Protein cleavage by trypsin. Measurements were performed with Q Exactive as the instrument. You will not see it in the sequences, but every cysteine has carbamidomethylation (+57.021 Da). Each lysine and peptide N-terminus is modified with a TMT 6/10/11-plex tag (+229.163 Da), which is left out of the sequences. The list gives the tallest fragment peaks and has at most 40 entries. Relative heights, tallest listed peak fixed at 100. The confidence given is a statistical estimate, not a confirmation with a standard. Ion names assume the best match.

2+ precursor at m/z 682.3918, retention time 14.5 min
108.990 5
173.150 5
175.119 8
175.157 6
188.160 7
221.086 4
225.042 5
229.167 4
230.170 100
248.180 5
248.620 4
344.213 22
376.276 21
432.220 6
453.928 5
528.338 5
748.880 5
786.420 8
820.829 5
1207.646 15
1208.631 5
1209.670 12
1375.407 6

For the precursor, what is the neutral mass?
That works out to 1362.769 Da: (m/z − 1.00728) × 2.

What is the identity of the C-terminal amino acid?
K, that is, lysine.

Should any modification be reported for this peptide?
No, nothing to report.

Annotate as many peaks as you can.
376.276 [y1 +K], 344.213 [b1 +N], 528.338 [b3 +LA], 786.420 [b5 +EE], 230.170 [intact tag]

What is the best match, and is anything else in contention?
NLAEETTK
P(correct): 0.98